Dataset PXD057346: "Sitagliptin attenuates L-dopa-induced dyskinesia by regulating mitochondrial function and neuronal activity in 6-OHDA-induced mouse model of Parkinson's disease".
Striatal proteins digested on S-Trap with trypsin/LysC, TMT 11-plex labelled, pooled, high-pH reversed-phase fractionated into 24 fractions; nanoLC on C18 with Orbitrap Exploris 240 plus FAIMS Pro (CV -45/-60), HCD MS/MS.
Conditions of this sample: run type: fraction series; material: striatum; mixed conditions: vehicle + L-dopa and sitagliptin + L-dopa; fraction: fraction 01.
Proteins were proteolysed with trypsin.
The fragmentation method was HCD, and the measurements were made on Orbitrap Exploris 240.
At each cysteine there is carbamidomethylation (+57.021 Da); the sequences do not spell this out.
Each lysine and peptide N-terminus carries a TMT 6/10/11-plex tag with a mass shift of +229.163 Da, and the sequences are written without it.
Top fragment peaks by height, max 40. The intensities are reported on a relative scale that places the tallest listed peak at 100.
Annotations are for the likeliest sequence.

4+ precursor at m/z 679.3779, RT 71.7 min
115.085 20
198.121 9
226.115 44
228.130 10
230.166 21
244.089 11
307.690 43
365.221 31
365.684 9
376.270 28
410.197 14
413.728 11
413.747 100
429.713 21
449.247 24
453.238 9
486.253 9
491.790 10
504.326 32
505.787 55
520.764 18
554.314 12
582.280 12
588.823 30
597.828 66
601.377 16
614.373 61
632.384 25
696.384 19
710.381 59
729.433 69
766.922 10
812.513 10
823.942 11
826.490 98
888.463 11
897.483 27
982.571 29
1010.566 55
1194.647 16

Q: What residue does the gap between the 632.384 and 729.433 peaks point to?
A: The gap equals 97.049 and corresponds to proline (P), which has a residue mass of 97.053.

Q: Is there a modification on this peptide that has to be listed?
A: No modifications to list.

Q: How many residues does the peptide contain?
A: It contains 20 residues.

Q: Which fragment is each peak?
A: 376.270 = y1 | 504.326 = y2 | 632.384 = y3 | 729.433 = y4 | 365.221 = y4^2+ | 826.490 = y5 | 413.747 = y5^2+ | 614.373 = b3 | 307.690 = b3^2+ | 413.728 = b5^2+ | 897.483 = b6 | 449.247 = b6^2+ | 1010.566 = b7 | 505.787 = b7^2+ | 554.314 = b8^2+ | 1194.647 = b9 | 597.828 = b9^2+ | 710.381 = b11^2+ | 766.922 = b12^2+ | 823.942 = b13^2+ | 888.463 = b14^2+ | 588.823 = b9-H2O^2+ | 982.571 = a7 | 198.121 = internal PQ-CO | 226.115 = internal PQ | 228.130 = internal LN | 244.089 = internal NE | 410.197 = internal PSPQ | 453.238 = internal PQLN | 582.280 = internal PQLNE | 230.166 = intact tag

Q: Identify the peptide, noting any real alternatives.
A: RLDPDAIPSPQLNELPPQQK 0.99

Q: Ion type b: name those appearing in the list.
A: b3, b5, b6, b7, b8, b9, b11, b12, b13 and b14.